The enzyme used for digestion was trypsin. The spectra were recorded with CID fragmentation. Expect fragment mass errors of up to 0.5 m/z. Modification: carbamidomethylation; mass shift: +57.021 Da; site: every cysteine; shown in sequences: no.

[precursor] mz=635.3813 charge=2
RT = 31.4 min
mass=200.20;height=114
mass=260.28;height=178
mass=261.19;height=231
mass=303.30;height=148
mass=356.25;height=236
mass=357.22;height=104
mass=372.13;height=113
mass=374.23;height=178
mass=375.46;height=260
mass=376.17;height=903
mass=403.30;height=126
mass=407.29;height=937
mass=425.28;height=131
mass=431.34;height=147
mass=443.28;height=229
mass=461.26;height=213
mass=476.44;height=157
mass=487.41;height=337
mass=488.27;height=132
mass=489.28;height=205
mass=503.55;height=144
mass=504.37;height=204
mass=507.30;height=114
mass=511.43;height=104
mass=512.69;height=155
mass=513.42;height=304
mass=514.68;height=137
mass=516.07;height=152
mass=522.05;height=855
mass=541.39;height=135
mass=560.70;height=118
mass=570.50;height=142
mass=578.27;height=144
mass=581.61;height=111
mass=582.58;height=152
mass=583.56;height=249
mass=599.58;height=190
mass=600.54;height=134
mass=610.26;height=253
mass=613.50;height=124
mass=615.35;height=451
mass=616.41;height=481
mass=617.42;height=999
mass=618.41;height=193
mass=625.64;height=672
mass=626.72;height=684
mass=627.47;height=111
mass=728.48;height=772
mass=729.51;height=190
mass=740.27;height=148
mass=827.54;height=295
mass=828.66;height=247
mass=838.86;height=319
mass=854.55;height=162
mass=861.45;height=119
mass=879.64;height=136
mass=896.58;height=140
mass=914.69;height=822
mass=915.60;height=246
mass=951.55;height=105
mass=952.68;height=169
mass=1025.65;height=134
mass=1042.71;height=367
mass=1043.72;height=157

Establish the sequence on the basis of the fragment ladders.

The 2+ precursor at m/z 635.3813 corresponds to a neutral mass of 1268.748 Da.

The y ions, taken from the C-terminus, build up from water plus a proton (19.018):
y2 303.30: +284.28 = tentatively F + H, or H + M(+15.99), or K/Q + R, order unknown
y3 374.23: +70.93 = A
y4 487.41: +113.18 = L/I
y5 615.35: +127.94 = K/Q
y6 728.48: +113.13 = L/I
y7 827.54: +99.06 = V
y8 914.69: +87.15 = S
y9 1042.71: +128.02 = K/Q
Step from the last y ion to MH+: 227.05 = tentatively A + R, or K/Q + V, or L/I + N, order unknown

b series, read from the N-terminus, starting from a proton (1.007):
b ion 356.25: +355.24 = residues left unassigned
b ion 443.28: +87.03 = S
b ion 896.58: +453.30 = residues left unassigned
Delta (MH+ - H2O - last b): 355.16 = residues left unassigned

What the steps support is {227.05}(K/Q)SVL(K/Q)LA{284.28}; they leave the rest open. Each L may be isoleucine.

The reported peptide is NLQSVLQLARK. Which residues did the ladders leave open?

Gap 227.05 -> NL (227.127)
Gap 284.28 -> RK (284.196)
Its calculated mass is 1268.756 Da, and the precursor gives 1268.748.

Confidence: very likely
Labelled peaks: a2 200.20 | y2 303.30 | b3 356.25 | y3 374.23 | b4-H2O 425.28 | b4 443.28 | y4 487.41 | y4 M+1 488.27 | y9++ 522.05 | y5 615.35 | prec-H2O++ 626.72 | y6 728.48 | y6 M+1 729.51 | y7 827.54 | b8 896.58 | y8 914.69 | y8 M+1 915.60 | y9-NH3 1025.65 | y9 1042.71 | y9 M+1 1043.72